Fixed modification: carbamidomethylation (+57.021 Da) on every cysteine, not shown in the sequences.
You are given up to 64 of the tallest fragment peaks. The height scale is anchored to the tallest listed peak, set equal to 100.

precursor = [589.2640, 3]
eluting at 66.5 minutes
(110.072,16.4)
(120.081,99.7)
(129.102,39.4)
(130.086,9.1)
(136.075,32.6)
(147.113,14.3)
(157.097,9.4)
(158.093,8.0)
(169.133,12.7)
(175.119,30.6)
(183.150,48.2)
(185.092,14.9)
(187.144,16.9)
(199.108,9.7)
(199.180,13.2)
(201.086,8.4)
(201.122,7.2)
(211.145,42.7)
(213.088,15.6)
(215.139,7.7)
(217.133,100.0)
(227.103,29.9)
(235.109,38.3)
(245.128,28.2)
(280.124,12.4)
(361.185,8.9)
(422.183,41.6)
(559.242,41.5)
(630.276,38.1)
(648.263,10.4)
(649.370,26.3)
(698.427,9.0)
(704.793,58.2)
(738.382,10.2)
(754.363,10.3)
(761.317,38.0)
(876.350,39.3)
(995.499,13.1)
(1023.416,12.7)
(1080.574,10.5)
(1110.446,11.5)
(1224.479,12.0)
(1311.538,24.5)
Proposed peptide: LPFPSNSFDMAHCSR
Confidence: very strong
Modified residues: only the fixed ones
Calculated mass: 1764.7712 Da
Precursor error: -0.6 ppm
Matched intensity: 63%
Bond coverage: 12 of 14
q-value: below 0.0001
Residues the ladder does not order: L1-P2, C13-S14
Annotated peaks:
175.119 y1
422.183 y3
559.242 y4
280.124 y4(2+)
630.276 y5
761.317 y6
876.350 y7
1023.416 y8
1110.446 y9
1224.479 y10
1311.538 y11
704.793 y12(2+)
211.145 b2
158.093 y1-17
245.128 y2-17
183.150 a2
157.097 internal PS-28
185.092 internal PS
235.109 internal SF
648.263 internal PSNSFD
110.072 imm. H
120.081 imm. F

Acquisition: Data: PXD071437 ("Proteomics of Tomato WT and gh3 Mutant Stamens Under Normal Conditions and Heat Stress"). organism=Solanum lycopersicum. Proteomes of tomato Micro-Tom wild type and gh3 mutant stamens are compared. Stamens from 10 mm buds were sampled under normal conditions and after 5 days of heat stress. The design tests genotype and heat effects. The sample: strain: Micro-Tom; material: stamens from 10 mm floral buds. The digestion used trypsin. MS/MS acquired on Q Exactive.